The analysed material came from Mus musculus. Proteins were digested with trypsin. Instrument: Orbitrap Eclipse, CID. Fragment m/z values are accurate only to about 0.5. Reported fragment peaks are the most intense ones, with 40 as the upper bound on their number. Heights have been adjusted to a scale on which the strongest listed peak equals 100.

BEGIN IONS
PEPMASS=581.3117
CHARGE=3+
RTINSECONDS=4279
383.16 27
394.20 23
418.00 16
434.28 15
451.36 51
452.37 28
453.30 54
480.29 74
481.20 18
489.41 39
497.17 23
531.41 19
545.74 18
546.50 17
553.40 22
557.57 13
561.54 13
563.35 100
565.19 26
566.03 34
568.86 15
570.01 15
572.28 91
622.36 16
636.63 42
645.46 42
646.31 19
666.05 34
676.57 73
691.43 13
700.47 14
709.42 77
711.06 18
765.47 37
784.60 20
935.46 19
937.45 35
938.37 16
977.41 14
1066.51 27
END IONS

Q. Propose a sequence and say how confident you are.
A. [TMTpro]-LFAEGDT[Formyl]PVPHAR (prob. 0.90)

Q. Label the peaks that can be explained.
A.
  383.16 y3
  394.20 y7-18(2+)
  480.29 y4
  481.20 y4+i
  489.41 y9(2+)
  765.47 b4
  784.60 b12(2+)
  937.45 b6
  938.37 b6+i
  977.41 y9
  1066.51 b7